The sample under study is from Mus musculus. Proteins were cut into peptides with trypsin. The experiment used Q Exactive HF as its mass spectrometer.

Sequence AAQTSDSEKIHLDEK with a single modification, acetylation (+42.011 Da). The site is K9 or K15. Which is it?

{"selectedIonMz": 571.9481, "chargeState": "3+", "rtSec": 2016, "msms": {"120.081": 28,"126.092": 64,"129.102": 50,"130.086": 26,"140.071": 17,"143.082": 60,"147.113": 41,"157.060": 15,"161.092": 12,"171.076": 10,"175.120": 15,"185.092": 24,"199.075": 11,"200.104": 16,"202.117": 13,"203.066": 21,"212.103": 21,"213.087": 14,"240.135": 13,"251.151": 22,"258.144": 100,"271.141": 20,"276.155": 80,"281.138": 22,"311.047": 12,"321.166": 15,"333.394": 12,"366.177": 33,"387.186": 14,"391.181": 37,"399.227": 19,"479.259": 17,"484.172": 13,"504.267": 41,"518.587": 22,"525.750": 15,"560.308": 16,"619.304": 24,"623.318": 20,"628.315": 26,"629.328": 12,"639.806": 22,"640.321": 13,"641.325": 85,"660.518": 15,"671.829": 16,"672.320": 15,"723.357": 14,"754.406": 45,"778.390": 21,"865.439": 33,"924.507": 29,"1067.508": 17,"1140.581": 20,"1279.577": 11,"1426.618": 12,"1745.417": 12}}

The modification lies on K9, hence AAQTSDSEK(ac)IHLDEK. y2 at 276.155, y4 at 504.267 and y6 at 754.406 can be explained by K9 but not by K15.

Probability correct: 99%
Peaks accounted for: immonium K(ac)-NH3 (126.092), y1-H2O (129.102), y1-NH3 (130.086), b2 (143.082), y1 (147.113), int. AQ (200.104), int. SD (203.066), int. IH (251.151), y2-H2O (258.144), b3 (271.141), y2 (276.155), y5^2 (321.166), int. HLD (366.177), int. SEK(ac) (387.186), y3 (391.181), int. IHLD (479.259), y4 (504.267), y10-H2O^2 (619.304), y5-H2O (623.318), y10^2 (628.315), y5 (641.325), y11^2 (671.829), y6 (754.406), y7 (924.507), y9 (1140.581)